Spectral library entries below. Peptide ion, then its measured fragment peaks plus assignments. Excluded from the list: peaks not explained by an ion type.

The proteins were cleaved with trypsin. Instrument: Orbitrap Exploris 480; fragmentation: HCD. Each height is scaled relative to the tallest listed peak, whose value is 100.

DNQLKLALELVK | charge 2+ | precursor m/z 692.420
101.07 = 41 (Q immonium)
102.06 = 16 (E immonium)
129.10 = 100 (y1-H2O)
130.09 = 28 (y1-NH3)
147.11 = 58 (y1)
185.17 = 43 (internal-LV-CO)
213.16 = 32 (internal-LV)
230.08 = 25 (b2)
246.18 = 33 (y2)
341.11 = 16 (b3-NH3)
358.14 = 62 (b3)
359.27 = 17 (y3)
471.22 = 21 (b4)
488.31 = 14 (y4)
634.90 = 17 (y11++)
672.43 = 33 (y6)
683.90 = 43 (precursor-NH3++)
785.53 = 63 (y7)
913.61 = 47 (y8)
1025.57 = 39 (b9)
1138.66 = 26 (b10)
Assignment confidence: 99%

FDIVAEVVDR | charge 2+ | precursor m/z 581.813
120.08 = 47 (F immonium)
171.12 = 4 (internal-VA)
175.12 = 19 (y1)
185.17 = 9 (internal-IV-CO)
201.12 = 8 (internal-DI-CO)
213.16 = 3 (internal-IV)
229.12 = 4 (internal-DI)
235.11 = 11 (a2)
263.10 = 41 (b2)
328.19 = 3 (internal-DIV)
348.20 = 4 (a3)
376.19 = 27 (b3)
389.22 = 5 (y3)
447.26 = 3 (a4)
475.26 = 9 (b4)
488.29 = 18 (y4)
617.33 = 26 (y5)
688.37 = 100 (y6)
787.44 = 70 (y7)
900.52 = 20 (y8)
1015.55 = 14 (y9)
Assignment confidence: 99%

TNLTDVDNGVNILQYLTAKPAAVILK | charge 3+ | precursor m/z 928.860
129.10 = 9 (y1-H2O)
147.11 = 7 (y1)
216.10 = 100 (b2)
260.20 = 11 (y2)
312.16 = 7 (b3-NH3)
329.18 = 29 (b3)
373.28 = 9 (y3)
412.22 = 8 (b4-H2O)
413.21 = 7 (b4-NH3)
430.23 = 12 (b4)
527.24 = 11 (b5-H2O)
528.23 = 6 (b5-NH3)
545.26 = 14 (b5)
711.48 = 36 (y7)
764.99 = 7 (y14++)
839.57 = 14 (y8)
878.55 = 17 (y16++)
910.62 = 11 (y9)
956.59 = 16 (y18++)
1011.67 = 24 (y10)
1013.63 = 13 (y19++)
1071.14 = 31 (y20++)
1120.67 = 16 (y21++)
1124.75 = 14 (y11)
1178.18 = 16 (y22++)
1220.19 = 7 (y23-NH3++)
1228.69 = 20 (y23++)
1229.20 = 37 (y23++ isotope)
1287.81 = 20 (y12)
1415.87 = 16 (y13)
1528.97 = 16 (y14)
Assignment confidence: 99%

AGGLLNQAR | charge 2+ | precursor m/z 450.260
101.07 = 6 (a2)
129.07 = 13 (b2)
143.12 = 14 (internal-GL-CO)
171.11 = 5 (internal-GL)
175.12 = 26 (y1)
186.09 = 18 (b3)
228.14 = 9 (internal-LN)
246.16 = 8 (y2)
271.18 = 27 (a4)
299.17 = 10 (b4)
301.18 = 6 (y5++)
341.22 = 3 (internal-LLN)
374.22 = 10 (y3)
471.24 = 7 (y4-NH3)
488.26 = 72 (y4)
601.35 = 100 (y5)
714.43 = 9 (y6)
771.45 = 18 (y7)
828.47 = 18 (y8)
Assignment confidence: 99%